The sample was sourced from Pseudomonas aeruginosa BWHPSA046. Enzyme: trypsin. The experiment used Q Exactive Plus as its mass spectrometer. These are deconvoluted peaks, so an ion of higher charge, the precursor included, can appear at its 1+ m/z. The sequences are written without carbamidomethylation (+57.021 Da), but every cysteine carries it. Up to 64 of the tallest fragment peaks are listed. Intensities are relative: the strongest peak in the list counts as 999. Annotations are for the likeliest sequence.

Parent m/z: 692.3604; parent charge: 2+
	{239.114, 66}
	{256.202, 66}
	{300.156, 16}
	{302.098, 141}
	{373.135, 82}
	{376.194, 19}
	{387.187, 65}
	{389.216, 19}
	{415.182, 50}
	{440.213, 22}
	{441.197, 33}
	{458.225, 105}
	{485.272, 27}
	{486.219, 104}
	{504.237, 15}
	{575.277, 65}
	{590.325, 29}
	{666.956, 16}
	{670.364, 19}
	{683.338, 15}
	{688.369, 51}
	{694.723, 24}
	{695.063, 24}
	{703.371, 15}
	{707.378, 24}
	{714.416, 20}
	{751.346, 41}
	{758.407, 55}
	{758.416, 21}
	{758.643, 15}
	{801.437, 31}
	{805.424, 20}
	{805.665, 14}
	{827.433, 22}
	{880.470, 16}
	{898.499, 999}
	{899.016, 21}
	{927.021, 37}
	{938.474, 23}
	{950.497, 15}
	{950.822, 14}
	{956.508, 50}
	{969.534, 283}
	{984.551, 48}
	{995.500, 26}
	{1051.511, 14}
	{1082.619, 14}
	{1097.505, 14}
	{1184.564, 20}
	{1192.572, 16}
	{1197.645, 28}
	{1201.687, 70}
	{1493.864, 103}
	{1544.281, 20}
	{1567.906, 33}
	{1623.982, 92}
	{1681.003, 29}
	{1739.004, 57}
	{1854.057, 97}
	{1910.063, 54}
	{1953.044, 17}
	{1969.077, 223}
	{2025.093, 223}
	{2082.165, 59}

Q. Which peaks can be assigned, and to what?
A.
389.216: y3 +VDR
504.237: y4 +D
575.277: y5 +A
688.369: y6 +L
801.437: y7 +L
898.499: y8 +P
969.534: y9 +A
485.272: y9^2
1082.619: y10 +I
1197.645: y11 +D
302.098: b3 +GED
415.182: b4 +I
486.219: b5 +A
880.470: b9
995.500: b10 +D
590.325: y11-H2O^2
387.187: a4
458.225: a5
300.156: internal DIA

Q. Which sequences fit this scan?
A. GEDIAPLLADVDR, confident